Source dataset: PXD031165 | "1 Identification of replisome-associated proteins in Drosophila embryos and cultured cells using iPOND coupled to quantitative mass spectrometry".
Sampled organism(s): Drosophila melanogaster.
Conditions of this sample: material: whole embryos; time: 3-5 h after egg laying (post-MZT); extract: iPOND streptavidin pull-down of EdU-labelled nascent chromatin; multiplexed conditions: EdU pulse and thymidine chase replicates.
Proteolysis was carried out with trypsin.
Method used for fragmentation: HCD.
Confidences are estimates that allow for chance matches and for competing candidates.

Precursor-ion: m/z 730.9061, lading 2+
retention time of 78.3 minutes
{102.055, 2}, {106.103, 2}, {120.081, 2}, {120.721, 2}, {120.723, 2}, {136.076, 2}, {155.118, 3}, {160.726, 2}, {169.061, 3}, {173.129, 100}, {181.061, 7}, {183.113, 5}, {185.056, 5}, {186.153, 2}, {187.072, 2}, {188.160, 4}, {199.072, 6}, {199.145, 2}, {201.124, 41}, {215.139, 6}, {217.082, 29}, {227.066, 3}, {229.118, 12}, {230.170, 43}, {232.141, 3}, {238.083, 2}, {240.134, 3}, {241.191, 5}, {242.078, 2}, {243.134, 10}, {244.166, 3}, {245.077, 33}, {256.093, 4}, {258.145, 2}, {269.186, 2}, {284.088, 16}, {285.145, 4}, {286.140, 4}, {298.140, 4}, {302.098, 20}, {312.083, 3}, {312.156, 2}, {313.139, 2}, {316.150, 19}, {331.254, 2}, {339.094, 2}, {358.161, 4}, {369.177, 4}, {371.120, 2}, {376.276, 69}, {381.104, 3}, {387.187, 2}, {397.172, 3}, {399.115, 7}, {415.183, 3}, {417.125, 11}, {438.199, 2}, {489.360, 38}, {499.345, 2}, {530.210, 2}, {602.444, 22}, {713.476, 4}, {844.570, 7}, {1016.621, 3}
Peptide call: SLDEGDIELLK[TMT6plex], probability 99%
Modified residues: a TMT 6/10/11-plex tag on K11; Molecular formula: C61[13C]4H110N13[15N]O23; Calculated monoisotopic mass: 1459.7973 Da; Share of listed intensity explained: 83%; Organism: Drosophila melanogaster; Order not shown by the fragments: S1-L2, G5-D6, I7-E8
Ions assigned: 102.055: Imm-E; 169.061: EG-H2O internal; 173.129: a2; 183.113: b2-H2O; 187.072: EG internal; 201.124: b2; 215.139: IE-CO internal; 217.082: DE-CO internal; 227.066: DE-H2O internal; 229.118: LD internal; 230.170: whole tag; 243.134: IE internal; 245.077: DE internal; 284.088: DEG-H2O internal; 286.140: GDI internal; 298.140: b3-H2O; 302.098: DEG internal; 316.150: b3; 358.161: LDE internal; 376.276: y1; 415.183: LDEG internal; 417.125: DEGD internal; 489.360: y2; 602.444: y3; 713.476: y4-H2O; 844.570: y5; 1016.621: y7